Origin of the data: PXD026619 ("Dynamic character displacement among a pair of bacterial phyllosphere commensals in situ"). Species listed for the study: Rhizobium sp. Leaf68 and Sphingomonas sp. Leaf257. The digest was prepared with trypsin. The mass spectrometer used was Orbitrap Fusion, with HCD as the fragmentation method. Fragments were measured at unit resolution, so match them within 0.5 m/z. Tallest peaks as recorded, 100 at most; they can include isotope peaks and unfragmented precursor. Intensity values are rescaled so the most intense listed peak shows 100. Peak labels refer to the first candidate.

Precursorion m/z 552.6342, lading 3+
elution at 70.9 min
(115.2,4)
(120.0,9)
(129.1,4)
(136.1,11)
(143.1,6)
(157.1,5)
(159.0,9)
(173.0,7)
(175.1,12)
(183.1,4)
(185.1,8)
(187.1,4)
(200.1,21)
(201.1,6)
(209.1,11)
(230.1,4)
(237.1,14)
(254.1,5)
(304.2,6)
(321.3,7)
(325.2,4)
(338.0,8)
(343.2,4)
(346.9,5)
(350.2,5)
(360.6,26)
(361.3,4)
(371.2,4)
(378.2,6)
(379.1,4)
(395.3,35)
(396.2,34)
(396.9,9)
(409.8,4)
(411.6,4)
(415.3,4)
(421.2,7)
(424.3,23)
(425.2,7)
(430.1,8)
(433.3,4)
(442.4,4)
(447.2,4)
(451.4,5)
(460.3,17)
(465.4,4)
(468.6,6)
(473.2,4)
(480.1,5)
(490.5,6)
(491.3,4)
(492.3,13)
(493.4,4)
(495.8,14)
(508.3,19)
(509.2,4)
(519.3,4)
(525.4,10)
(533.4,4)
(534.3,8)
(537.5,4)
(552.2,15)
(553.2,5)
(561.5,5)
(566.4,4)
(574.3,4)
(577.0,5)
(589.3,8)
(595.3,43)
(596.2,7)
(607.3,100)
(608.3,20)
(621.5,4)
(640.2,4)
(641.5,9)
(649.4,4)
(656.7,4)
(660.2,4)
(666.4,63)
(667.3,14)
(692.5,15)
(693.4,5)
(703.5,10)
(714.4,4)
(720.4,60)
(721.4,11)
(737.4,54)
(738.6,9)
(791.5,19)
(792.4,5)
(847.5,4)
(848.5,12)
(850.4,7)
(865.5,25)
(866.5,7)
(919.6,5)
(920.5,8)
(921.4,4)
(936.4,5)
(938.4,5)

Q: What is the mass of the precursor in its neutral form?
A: 1654.881 Da, which is the difference m/z − 1.00728 multiplied by 3.

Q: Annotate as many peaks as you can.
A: 175.1 -> y1, 395.3 -> y3, 508.3 -> y4, 595.3 -> y5, 666.4 -> y6, 737.4 -> y7, 865.5 -> y8, 433.3 -> y8^2, 936.4 -> y9, 525.4 -> y10^2, 237.1 -> b2, 350.2 -> b3, 421.2 -> b4, 492.3 -> b5, 607.3 -> b6, 720.4 -> b7, 791.5 -> b8, 919.6 -> b9, 495.8 -> b10^2, 157.1 -> y1-H2O, 424.3 -> y8-H2O^2, 589.3 -> b6-H2O, 209.1 -> a2, 692.5 -> a7, 136.1 -> Y immonium, 493.4 -> b5 iso1, 509.2 -> y4 iso1, 596.2 -> y5 iso1, 608.3 -> b6 iso1, 667.3 -> y6 iso1, 721.4 -> b7 iso1, 738.6 -> y7 iso1, 792.4 -> b8 iso1, 866.5 -> y8 iso1

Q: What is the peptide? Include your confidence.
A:
1) HVLAADIAQAASLGYR, 0.99